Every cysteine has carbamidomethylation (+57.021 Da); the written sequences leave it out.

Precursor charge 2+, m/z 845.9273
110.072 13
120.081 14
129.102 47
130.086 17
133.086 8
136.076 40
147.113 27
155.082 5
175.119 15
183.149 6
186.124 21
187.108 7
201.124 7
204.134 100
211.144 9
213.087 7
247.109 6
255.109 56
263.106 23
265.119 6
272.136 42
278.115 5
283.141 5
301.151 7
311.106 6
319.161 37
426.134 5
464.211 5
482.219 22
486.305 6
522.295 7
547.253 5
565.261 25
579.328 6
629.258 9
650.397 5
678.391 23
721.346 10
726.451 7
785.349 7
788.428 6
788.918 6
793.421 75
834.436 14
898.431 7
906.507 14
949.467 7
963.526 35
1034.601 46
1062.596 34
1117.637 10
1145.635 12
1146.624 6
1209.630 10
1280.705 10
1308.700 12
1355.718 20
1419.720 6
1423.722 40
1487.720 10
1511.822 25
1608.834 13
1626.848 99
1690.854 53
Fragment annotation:
y2 204.134
b7 793.421
b2-NH3 255.109
parent 1690.854
y1-H2O 129.102
a10 1034.601
b2 272.136
b13-CH4SO 1423.722
immonium Y 136.076
y3 319.161
b9 963.526
b10 1062.596
y1 147.113
y14-CH4SO 1511.822
y5-CH4SO 565.261
b6 678.391
y2-H2O 186.124
y13-CH4SO 1355.718
y1-NH3 130.086
y8-CH4SO 834.436
b8 906.507
b12-CH4SO 1308.700
b11-CH4SO 1145.635
b11 1209.630
b13 1487.720
int PL 211.144
y5 629.258
int PPLVD 522.295
y8 898.431
y9-CH4SO 949.467
y7 785.349
y3-H2O 301.151
y2-NH3 187.108
int M(ox)Y 311.106
y13 1419.720
int PL-CO 183.149
b5 579.328
int M(ox)YD 426.134
a6 650.397
y4-H2O 464.211
Rank 1: DRPPLVDIGVM(ox)YDGK
Estimated probability: 0.99
Theoretical neutral mass: 1689.8396 Da; Precursor error: +0.3 ppm; Matched intensity: 75%; Cleavages seen: 11 of 14; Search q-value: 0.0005; Species: Spodoptera frugiperda; Precursor neutral mass: 1689.840 Da

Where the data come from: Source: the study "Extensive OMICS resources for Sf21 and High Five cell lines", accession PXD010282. Species in the dataset: Spodoptera frugiperda and Trichoplusia ni. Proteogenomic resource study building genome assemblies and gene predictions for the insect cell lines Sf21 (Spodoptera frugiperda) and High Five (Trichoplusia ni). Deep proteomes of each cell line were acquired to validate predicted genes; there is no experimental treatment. Sample conditions: strain: Sf21; material: cells; extract: tryptic peptides, high pH reversed-phase prefractionated; method: MaxQuant Andromeda peak list, HCD FTMS. The digesting enzyme was trypsin. Multiply charged fragments may be listed at their singly charged m/z, since the data were charge-deconvoluted.